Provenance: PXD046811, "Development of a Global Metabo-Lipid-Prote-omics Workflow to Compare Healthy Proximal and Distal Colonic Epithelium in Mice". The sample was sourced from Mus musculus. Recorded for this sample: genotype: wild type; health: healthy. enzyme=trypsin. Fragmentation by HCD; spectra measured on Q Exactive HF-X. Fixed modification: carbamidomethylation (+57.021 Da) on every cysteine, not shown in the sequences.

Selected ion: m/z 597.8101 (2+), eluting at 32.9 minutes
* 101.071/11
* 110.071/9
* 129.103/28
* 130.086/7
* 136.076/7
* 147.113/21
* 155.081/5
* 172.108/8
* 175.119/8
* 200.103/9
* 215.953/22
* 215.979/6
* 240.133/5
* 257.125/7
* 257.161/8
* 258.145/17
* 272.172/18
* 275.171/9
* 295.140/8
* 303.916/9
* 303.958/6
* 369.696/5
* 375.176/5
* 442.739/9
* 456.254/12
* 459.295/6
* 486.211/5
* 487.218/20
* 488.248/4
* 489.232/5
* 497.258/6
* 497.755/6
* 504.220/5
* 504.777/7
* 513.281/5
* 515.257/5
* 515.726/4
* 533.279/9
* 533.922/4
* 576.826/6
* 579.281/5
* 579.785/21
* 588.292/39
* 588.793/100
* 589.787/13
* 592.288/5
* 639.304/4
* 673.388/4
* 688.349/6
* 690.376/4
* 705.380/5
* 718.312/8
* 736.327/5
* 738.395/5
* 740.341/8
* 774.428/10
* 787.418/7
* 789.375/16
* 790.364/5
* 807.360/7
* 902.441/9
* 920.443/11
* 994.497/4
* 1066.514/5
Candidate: EGPHTVDAIQK 0.99
Calculated monoisotopic mass: 1193.6041 Da
Matched intensity: 46%
Taxon: Mus musculus
Annotated peaks:
- imm Q, 101.071
- imm H, 110.071
- y1-H2O+, 129.103
- y1-NH3+, 130.086
- y1+, 147.113
- y2-H2O+, 257.161
- y2-NH3+, 258.145
- y2+, 275.171
- y8++, 456.254
- y4+, 459.295
- b5-H2O+, 504.220
- y9++, 504.777
- y10++, 533.279
- parent-H2O++, 588.793
- y6+, 673.388
- b7-H2O+, 718.312
- b7+, 736.327
- y7+, 774.428
- b8+, 807.360
- b9-H2O+, 902.441
- b9+, 920.443